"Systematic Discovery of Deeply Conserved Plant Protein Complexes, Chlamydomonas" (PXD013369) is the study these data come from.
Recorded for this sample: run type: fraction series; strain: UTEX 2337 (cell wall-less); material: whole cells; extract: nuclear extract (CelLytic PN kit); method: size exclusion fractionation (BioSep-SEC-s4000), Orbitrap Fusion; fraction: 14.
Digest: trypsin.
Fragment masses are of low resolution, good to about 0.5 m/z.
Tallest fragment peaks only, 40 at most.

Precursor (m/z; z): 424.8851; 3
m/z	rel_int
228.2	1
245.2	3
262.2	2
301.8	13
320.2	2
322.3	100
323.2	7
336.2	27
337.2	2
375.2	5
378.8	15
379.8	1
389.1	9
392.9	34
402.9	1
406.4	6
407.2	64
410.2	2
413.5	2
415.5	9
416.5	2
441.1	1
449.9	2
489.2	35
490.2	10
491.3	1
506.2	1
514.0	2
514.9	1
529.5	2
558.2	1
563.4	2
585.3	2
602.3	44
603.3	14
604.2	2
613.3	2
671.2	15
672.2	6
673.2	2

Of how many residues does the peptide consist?
Length: 10 residues.

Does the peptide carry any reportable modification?
Yes, this peptide carries carbamidomethylation on C3.

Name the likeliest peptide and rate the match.
YHC[Carbamidomethyl]PIINLDK (near certain, 99%)

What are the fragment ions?
y7^2 407.2, y5 602.3, y4 489.2, b6^2 392.9, b5^2 336.2, b5 671.2, y5 iso1 603.3, y5^2 301.8, y4 iso1 490.2, b5 iso1 672.2, y3 375.2, b7^2 449.9

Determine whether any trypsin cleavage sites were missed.
None present.

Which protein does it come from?
Large ribosomal subunit protein uL15/eL18 domain-containing protein (CHLRE_02g115200v5, A8I2T0), residues 68 to 77.